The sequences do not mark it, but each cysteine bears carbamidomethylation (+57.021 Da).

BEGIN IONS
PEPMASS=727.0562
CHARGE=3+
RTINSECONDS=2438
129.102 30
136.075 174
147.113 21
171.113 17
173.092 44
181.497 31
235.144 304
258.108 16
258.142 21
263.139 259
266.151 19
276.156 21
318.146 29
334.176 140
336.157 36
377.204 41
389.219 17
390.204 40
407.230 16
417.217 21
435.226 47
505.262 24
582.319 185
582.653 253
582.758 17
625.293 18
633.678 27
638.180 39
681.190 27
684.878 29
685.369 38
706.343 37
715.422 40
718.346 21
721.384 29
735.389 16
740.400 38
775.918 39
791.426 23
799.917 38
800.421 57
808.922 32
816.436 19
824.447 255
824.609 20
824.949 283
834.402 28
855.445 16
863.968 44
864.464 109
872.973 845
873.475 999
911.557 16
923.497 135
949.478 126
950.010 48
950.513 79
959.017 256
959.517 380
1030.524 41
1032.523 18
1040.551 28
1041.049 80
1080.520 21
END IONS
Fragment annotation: 129.102: y1-H2O+ | 136.075: Y immonium | 147.113: y1+ | 173.092: AT internal | 235.144: a2+ | 258.142: y2-H2O+ | 263.139: b2+ | 266.151: PPA internal | 276.156: y2+ | 318.146: YAT-H2O internal | 334.176: b3+ | 336.157: YAT internal | 377.204: y3+ | 407.230: a4+ | 417.217: b4-H2O+ | 435.226: b4+ | 505.262: y4+ | 706.343: y6+ | 721.384: prec-NH3+++ | 740.400: y13++ | 775.918: y14++ | 824.447: y15++ | 824.949: y15++ 13C | 834.402: y7+ | 863.968: y16-H2O++ | 864.464: y16-NH3++ | 872.973: y16++ | 873.475: y16++ 13C | 923.497: y17++ | 950.010: y18-H2O++ | 950.513: y18-NH3++ | 959.017: y18++ | 959.517: y18++ 13C | 1030.524: y9+ | 1040.551: y19++
Candidate sequences:
* VYATPPAPRPVPVQSNQTEK [99%]
PTMs: none | Bonds covered: 14 of 19 | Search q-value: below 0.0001 | Source protein: Rhoptry neck protein 2 (RON2, B6KV60) | Residues: 291-310 | Precursor neutral mass: 2178.147 Da | Stretches of unproven order: P8-V11, P12-V13, S15-N16

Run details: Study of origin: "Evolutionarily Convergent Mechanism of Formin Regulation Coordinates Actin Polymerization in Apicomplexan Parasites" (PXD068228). Species: Toxoplasma gondii ME49. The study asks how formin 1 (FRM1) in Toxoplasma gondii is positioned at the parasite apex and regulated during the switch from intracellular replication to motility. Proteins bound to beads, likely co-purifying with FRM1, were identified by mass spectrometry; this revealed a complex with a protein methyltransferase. Sample details: strain: ME49; extract: in-gel tryptic digest. The protein sample was treated with trypsin for digestion. Acquisition was done on Orbitrap Eclipse.